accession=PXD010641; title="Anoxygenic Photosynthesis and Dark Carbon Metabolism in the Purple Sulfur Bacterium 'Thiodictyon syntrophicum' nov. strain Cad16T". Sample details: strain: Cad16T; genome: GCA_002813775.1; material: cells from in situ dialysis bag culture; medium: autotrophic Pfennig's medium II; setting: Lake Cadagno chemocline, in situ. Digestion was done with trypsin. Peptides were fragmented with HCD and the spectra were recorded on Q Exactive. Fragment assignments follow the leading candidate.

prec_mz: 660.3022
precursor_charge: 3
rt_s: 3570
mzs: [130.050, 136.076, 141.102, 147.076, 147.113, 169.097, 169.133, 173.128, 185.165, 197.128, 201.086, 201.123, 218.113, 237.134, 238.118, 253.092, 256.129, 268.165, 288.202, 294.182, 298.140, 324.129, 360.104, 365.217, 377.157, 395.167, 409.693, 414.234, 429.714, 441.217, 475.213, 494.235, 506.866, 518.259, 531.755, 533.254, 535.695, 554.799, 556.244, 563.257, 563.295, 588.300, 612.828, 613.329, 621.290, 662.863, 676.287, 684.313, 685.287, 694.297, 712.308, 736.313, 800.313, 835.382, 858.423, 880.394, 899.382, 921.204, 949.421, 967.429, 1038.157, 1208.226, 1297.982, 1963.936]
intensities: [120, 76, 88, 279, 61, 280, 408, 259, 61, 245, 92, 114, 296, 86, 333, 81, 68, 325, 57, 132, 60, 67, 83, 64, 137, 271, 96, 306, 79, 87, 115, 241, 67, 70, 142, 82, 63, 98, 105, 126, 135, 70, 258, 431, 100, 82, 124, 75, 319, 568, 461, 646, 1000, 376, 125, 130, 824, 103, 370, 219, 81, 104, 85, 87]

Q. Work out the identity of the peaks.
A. 147.113 y(1) +K, 294.182 y(2) +F, 441.217 y(3) +M[Oxidation], 556.244 y(4) +D, 685.287 y(5) +E, 800.313 y(6) +D, 899.382 y(7) +V, 395.167 b(3) +EQH, 494.235 b(4) +V, 712.308 b(6) +SM, 880.394 b(8) +PA, 967.429 b(9) +S, 621.290 y(5)-CH4SO, 736.313 y(6)-CH4SO, 835.382 y(7)-CH4SO, 377.157 b(3)-H2O, 563.257 b(5)-H2O, 694.297 b(6)-H2O, 949.421 b(9)-H2O, 475.213 b(9)-H2O++, 531.755 b(10)-H2O++, 684.313 a(6), 141.102 int. PA-CO, 169.097 int. PA, 173.128 int. SL-CO, 201.123 int. SL, 237.134 int. HV, 238.118 int. PAS-H2O, 256.129 int. PAS, 360.104 int. DED

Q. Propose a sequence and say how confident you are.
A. EQHVSMPASLVDEDM[Oxidation]FK - very strong